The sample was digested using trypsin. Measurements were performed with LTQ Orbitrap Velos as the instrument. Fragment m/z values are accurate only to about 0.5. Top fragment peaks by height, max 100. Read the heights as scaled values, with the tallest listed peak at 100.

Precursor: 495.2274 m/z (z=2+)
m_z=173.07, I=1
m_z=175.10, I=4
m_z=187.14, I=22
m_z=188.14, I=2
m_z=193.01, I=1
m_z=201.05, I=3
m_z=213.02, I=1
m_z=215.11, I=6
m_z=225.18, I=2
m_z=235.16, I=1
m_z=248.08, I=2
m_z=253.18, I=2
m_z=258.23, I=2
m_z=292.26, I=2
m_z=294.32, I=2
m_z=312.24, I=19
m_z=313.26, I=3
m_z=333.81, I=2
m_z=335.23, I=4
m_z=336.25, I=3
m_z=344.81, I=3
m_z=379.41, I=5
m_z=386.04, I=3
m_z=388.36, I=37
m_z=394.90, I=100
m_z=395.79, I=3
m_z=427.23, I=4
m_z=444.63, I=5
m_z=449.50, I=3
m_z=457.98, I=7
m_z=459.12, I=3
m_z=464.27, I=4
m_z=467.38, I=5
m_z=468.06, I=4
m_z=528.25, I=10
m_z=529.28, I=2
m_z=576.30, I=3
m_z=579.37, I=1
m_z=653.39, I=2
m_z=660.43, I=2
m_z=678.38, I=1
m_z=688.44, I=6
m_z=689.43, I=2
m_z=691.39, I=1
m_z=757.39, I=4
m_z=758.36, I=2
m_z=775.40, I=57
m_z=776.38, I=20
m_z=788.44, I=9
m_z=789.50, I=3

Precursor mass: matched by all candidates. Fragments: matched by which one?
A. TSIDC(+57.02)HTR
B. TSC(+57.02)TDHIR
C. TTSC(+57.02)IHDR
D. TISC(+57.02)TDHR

It's D: TISC(+57.02)TDHR. For the b and y ions, the match counts are 4 for A, 2 for B, 3 for C and 11 for D.

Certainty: 0.99
Identified fragments:
175.10,y1 +R
312.24,y2 +H
427.23,y3 +D
528.25,y4 +T
688.44,y5 +C(+57.02)
344.81,y5^2
775.40,y6 +S
388.36,y6^2
215.11,b2 +TI
757.39,y6-18
187.14,a2
529.28,y4 iso1
689.43,y5 iso1
776.38,y6 iso1